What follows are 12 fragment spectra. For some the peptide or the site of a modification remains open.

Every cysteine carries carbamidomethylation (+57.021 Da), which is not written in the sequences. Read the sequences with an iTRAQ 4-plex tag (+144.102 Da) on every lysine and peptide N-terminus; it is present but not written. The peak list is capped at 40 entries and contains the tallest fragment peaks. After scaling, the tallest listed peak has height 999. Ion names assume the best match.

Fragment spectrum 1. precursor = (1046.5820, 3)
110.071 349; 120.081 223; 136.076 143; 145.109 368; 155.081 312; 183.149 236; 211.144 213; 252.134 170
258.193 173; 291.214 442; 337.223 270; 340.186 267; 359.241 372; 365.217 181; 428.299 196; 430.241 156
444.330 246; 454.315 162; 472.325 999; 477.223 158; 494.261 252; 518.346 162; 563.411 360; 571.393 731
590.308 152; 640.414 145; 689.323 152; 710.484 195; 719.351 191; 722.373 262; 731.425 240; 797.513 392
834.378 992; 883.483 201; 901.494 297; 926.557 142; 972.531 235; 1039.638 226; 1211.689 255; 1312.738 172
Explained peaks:
- y1, 291.21
- y2, 563.41
- y3, 710.48
- y4, 797.51
- y5, 926.56
- y6, 1039.64
- y8, 1211.69
- y9, 1312.74
- b1, 258.19
- b2, 359.24
- b3, 472.33
- b4, 571.39
- b5, 731.43
- y13-NH3++, 883.48
- b3-H2O, 454.32
- b7-H2O, 901.49
- b8-H2O, 972.53
- a3, 444.33
- int. PG, 155.08
- int. PL-CO, 183.15
- int. PL, 211.14
- int. PGP, 252.13
- int. PLE, 340.19
- int. PGPL, 365.22
- int. PGPLE, 494.26
- imm. F, 120.08
- cleaved tag, 145.11
Potential peptides:
- LTLVCSTAPGPLELDLTGDLESFKK as its M+1 isotope | confident, 99%
Explained intensity: 71%

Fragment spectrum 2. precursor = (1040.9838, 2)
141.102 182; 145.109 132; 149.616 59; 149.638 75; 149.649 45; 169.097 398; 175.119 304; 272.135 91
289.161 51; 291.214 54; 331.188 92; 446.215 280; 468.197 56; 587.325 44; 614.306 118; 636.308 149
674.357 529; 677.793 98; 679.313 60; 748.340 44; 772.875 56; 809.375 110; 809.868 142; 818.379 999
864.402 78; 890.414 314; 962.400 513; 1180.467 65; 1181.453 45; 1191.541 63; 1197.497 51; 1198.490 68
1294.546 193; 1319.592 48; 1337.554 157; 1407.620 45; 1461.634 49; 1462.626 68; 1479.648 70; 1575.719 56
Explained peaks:
- y1, 175.12
- y2, 289.16
- y5, 587.33
- y6, 674.36
- y12++, 677.79
- y15++, 818.38
- b1, 331.19
- b2, 446.22
- b4, 614.31
- b11, 1407.62
- y2-NH3, 272.14
- y12-NH3, 1337.55
- y15-H2O++, 809.38
- y15-NH3++, 809.87
- int. PA-CO, 141.10
- int. PA, 169.10
- cleaved tag, 145.11
Potential peptides:
- WDPAIPSCQADSGLQNR, carrying a sodium ion in place of a proton (+21.982 Da) at an undetermined site | fairly confident, 90%

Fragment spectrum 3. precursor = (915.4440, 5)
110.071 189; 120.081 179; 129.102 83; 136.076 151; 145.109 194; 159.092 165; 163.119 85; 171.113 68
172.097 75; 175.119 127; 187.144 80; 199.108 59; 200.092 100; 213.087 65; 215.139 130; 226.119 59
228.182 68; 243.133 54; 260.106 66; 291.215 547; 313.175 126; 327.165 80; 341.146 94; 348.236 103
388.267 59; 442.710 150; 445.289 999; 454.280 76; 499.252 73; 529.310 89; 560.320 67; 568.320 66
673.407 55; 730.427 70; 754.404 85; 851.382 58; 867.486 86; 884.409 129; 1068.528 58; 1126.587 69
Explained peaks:
- y1, 291.22
- y2, 454.28
- y3, 568.32
- y4, 754.40
- y5, 867.49
- b6, 884.41
- b6++, 442.71
- b7++, 499.25
- b8, 1068.53
- int. PEN, 341.15
- imm. H, 110.07
- imm. Y, 136.08
- imm. W, 159.09
- cleaved tag, 145.11
Potential peptides:
- HTWSNNLAVLECLQDVREPENEISSDCNHLLWNYK as its M+1 isotope | tentative, 50%

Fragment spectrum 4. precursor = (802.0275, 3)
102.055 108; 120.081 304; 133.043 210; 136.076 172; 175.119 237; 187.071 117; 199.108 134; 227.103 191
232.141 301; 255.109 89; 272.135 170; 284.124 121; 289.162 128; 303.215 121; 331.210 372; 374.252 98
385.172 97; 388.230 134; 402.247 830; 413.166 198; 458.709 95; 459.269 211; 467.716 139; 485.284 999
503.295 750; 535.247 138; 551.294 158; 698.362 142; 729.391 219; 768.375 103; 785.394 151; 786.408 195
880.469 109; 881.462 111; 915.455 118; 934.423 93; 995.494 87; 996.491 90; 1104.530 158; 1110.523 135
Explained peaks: none
Potential peptides: unknown

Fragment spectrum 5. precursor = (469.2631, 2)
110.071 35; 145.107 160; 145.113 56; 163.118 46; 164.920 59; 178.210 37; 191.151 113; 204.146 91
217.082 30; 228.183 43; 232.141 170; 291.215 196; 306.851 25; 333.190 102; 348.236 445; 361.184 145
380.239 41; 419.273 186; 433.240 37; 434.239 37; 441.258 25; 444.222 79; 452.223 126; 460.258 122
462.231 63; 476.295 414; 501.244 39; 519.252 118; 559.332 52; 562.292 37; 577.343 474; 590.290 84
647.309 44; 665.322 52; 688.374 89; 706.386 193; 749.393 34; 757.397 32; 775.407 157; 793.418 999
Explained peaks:
- y1, 291.22
- y2, 348.24
- y3, 419.27
- y4, 476.30
- y5, 577.34
- y6, 706.39
- b1, 232.14
- b2, 361.18
- b3, 462.23
- b4, 519.25
- b5, 590.29
- b6, 647.31
- y5-H2O, 559.33
- y6-H2O, 688.37
- b3-H2O, 444.22
- b4-H2O, 501.24
- a1, 204.15
- a2, 333.19
- a3, 434.24
- a5, 562.29
- precursor-H2O++, 460.26
Potential peptides:
- SETGAGK | confident, 99%
Explained intensity: 60% | Termini: one end was not made by the enzyme

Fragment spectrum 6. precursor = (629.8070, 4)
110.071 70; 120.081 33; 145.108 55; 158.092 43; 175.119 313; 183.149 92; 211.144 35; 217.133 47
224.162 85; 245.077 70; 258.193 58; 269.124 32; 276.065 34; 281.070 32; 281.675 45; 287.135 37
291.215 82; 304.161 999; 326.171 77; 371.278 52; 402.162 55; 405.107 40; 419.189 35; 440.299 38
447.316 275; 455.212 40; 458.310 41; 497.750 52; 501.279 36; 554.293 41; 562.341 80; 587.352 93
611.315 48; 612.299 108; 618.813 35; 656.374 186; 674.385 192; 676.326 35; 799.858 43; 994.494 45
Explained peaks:
- y1, 175.12
- y2, 447.32
- y2++, 224.16
- y3, 562.34
- y3++, 281.68
- y7, 994.49
- y7++, 497.75
- y8++, 554.29
- y9++, 618.81
- y10++, 676.33
- y12++, 799.86
- b1, 258.19
- b2, 371.28
- b3, 458.31
- b4, 587.35
- b5, 674.39
- y1-NH3, 158.09
- b3-H2O, 440.30
- b5-H2O, 656.37
- int. DE, 245.08
- int. CD, 276.07
- int. CDE, 405.11
- imm. F, 120.08
- cleaved tag, 145.11
Potential peptides:
- LLSESPFSCDELTESDN(deam)KR | confident, 99%
Explained intensity: 52%

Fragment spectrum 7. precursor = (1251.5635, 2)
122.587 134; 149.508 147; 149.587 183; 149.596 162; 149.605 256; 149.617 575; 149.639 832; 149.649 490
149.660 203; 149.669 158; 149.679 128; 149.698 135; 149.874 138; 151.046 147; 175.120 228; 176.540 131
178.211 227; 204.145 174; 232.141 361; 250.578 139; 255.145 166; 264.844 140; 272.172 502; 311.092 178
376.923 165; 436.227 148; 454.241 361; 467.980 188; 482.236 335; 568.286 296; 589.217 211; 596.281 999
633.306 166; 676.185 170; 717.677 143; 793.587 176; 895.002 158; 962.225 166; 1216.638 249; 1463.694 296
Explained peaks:
- y1, 175.12
- y2, 272.17
- y11, 1216.64
- y13, 1463.69
- b1, 232.14
- b3, 482.24
- b4, 596.28
- y2-NH3, 255.15
- a1, 204.15
- a3, 454.24
- a4, 568.29
Potential peptides:
- SSYNPCAN(deam)SCPATCLTLSTPR | leaning, 75%
- SSYNPCANSCPATCLTLSTPR as its M+1 isotope | doubtful, 15%
Deamidation and a 13C precursor both add about 1 Da.

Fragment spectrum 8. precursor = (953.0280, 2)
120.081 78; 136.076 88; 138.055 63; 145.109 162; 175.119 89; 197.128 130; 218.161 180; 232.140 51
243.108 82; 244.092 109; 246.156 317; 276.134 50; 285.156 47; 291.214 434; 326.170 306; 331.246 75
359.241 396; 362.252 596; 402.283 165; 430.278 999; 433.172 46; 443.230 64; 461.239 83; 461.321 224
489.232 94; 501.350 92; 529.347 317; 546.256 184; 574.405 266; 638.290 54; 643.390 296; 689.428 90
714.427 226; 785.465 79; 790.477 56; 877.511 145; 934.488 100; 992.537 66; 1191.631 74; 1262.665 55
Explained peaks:
- y1, 291.21
- y2, 362.25
- y3, 461.32
- y4, 574.41
- y5, 689.43
- y6, 790.48
- y7, 877.51
- y8, 992.54
- y10, 1191.63
- y11, 1262.67
- b1, 246.16
- b2, 359.24
- b3, 430.28
- b4, 529.35
- b5, 643.39
- b6, 714.43
- b7, 785.47
- a1, 218.16
- a2, 331.25
- a3, 402.28
- a4, 501.35
- int. QD, 244.09
- int. AVN, 285.16
- cleaved tag, 145.11
Potential peptides:
- TLAVNAAQDSTDLVAK | confident, 99%
Explained intensity: 78% | Termini: one end was not made by the enzyme

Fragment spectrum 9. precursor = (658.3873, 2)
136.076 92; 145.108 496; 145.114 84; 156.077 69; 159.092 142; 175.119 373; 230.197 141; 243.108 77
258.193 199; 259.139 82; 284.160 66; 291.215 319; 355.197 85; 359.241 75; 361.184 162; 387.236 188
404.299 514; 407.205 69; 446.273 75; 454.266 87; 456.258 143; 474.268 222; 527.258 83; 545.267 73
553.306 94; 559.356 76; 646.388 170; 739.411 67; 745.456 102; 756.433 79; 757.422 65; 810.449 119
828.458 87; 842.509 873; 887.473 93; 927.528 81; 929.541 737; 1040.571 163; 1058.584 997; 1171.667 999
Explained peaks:
- y1, 175.12
- y5, 559.36
- y6, 646.39
- y7, 745.46
- y8, 842.51
- y9, 929.54
- y10, 1058.58
- b1, 258.19
- b2, 387.24
- b3, 474.27
- b6, 757.42
- b7, 828.46
- b8, 927.53
- y2-NH3, 259.14
- y10-H2O, 1040.57
- b3-H2O, 456.26
- b4-H2O, 553.31
- b6-H2O, 739.41
- b7-H2O, 810.45
- a1, 230.20
- a2, 359.24
- a3, 446.27
- int. SPV, 284.16
- int. PVSA, 355.20
- int. PVSAV, 454.27
- cleaved tag, 145.11
Potential peptides:
- IESPVSAVITR | confident, 99%
Explained intensity: 67% | Termini: one end was not made by the enzyme

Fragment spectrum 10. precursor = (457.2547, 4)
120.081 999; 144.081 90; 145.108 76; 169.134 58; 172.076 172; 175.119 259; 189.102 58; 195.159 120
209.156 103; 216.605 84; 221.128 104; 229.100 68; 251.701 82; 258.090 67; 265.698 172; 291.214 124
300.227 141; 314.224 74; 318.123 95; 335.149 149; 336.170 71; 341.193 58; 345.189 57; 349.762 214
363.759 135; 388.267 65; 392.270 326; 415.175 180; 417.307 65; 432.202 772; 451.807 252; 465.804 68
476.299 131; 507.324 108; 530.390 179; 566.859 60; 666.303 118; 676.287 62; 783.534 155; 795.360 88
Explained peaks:
- y1, 175.12
- y2, 335.15
- y3, 432.20
- y3++, 216.61
- y5, 666.30
- b1, 417.31
- b1++, 209.16
- b2, 530.39
- b2++, 265.70
- b3++, 314.22
- b4++, 363.76
- b5, 783.53
- b5++, 392.27
- b6++, 465.80
- b7++, 507.32
- y2-NH3, 318.12
- y3-NH3, 415.18
- y6-H2O, 795.36
- int. PC, 258.09
- imm. F, 120.08
- cleaved tag, 145.11
Potential peptides:
- KLPVGFT(-h2o)FSFPCR | leaning, 80%

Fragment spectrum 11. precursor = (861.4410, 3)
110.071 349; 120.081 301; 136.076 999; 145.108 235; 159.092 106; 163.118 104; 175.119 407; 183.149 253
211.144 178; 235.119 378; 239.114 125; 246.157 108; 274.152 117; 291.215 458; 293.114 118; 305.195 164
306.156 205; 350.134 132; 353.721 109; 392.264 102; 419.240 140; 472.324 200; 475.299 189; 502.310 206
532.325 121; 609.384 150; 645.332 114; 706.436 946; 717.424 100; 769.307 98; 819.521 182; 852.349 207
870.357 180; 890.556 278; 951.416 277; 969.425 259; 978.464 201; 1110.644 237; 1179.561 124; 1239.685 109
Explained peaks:
- y1, 291.22
- y2, 392.26
- y5, 717.42
- b5, 645.33
- b8, 978.46
- imm. F, 120.08
- cleaved tag, 145.11
Potential peptides:
- GLTDNFADVQVSVVDCPDLTK as its M+1 isotope | leaning, 75%

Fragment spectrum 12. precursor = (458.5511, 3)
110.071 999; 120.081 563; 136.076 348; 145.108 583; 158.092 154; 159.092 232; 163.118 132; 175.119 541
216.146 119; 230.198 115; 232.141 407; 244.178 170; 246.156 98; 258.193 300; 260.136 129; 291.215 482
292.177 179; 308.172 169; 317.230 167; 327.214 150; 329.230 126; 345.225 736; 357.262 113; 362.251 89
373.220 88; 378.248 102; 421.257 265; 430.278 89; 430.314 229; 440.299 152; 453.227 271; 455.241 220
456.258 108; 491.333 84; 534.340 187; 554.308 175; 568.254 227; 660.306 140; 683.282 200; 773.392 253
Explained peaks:
- y1, 175.12
- y3, 453.23
- y4, 568.25
- y5, 683.28
- b1, 292.18
- b2, 455.24
- b3, 554.31
- y1-NH3, 158.09
- imm. H, 110.07
- imm. F, 120.08
- imm. Y, 136.08
- cleaved tag, 145.11
Potential peptides:
- FYVHN(deam)DMFR | confident, 99%
Explained intensity: 45%

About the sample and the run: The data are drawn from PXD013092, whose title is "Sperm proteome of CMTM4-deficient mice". Biological source: Mus musculus. Sample details: material: sperm; itraq mix: Cmtm4 knockout and wild type. Peptides were generated by digestion with trypsin. Acquired on Q Exactive.